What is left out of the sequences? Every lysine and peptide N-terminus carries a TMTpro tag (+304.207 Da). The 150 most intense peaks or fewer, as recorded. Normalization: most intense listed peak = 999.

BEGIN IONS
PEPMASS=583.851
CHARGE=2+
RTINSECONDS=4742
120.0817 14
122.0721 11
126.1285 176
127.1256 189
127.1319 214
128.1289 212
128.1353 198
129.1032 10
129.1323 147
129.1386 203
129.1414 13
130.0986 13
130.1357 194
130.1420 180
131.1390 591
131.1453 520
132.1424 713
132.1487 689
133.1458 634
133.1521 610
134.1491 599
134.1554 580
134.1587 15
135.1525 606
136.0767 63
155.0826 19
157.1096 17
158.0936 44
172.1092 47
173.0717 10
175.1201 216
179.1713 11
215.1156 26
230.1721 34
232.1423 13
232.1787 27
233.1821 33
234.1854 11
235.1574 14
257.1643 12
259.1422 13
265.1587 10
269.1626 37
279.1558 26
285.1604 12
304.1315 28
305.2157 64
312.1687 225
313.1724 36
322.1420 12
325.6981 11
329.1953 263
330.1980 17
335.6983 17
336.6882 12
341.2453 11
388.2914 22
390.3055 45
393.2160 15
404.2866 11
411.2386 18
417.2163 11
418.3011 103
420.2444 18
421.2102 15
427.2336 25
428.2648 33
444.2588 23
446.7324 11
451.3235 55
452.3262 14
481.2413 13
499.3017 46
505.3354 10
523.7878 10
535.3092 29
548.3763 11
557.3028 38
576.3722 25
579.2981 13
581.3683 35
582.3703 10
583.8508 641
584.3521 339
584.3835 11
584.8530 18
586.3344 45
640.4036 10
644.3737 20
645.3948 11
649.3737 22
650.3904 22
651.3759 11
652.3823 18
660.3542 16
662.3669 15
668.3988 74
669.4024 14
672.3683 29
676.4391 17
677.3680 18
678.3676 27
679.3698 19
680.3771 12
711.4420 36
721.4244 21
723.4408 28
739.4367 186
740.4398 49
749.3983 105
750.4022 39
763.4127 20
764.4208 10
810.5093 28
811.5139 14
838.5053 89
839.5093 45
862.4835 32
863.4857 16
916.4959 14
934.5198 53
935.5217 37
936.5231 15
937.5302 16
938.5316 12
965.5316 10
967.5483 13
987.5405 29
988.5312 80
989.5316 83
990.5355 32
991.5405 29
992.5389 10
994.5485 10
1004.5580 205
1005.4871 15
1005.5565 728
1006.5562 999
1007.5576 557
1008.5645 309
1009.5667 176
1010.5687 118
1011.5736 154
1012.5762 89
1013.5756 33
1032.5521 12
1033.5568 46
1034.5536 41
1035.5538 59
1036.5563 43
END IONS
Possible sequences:
1. LYSAVPGR 0.99
Theoretical neutral mass: 1165.6780 Da
Matched intensity: 67%
Backbone bonds with an ion: 7 of 7
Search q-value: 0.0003
Measured neutral mass: 1165.687 Da
Ions assigned:
reporter ion	126.1285
reporter ion	127.1256
reporter ion	127.1319
reporter ion	128.1289
reporter ion	128.1353
reporter ion	129.1323
reporter ion	129.1386
reporter ion	129.1414
reporter ion	130.1357
reporter ion	130.1420
reporter ion	131.1390
reporter ion	131.1453
reporter ion	132.1424
reporter ion	132.1487
reporter ion	133.1458
reporter ion	133.1521
reporter ion	134.1491
reporter ion	134.1554
reporter ion	134.1587
reporter ion	135.1525
imm(Y)	136.0767
y1-H2O	157.1096
y1-NH3	158.0936
y1	175.1201
y2-NH3	215.1156
y2	232.1423
y6-NH3²⁺	285.1604
internal YSA-H2O	304.1315
cleaved tag	305.2157
y3-NH3	312.1687
y3-NH3 isotope	313.1724
internal YSA	322.1420
y3	329.1953
y3 isotope	330.1980
a1	390.3055
y4-NH3	411.2386
b1	418.3011
internal YSAV	421.2102
y4	428.2648
y5	499.3017
b2	581.3683
b2 isotope	582.3703
precursor²⁺	583.8508
precursor²⁺ isotope	584.3521
precursor²⁺ 2nd isotope	584.8530
y6	586.3344
a3	640.4036
b3-H2O	650.3904
b3	668.3988
b3 isotope	669.4024
a4	711.4420
b4-H2O	721.4244
b4	739.4367
b4 isotope	740.4398
y7	749.3983
y7 isotope	750.4022
a5	810.5093
a5 isotope	811.5139
b5	838.5053
b5 isotope	839.5093

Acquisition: Organism of origin: Mus musculus. Conditions of this sample: run type: fraction series; material: hippocampus; fraction: 1. Digestion of the proteins employed trypsin. Fragmentation was carried out by HCD, with Orbitrap Exploris 480 as the instrument.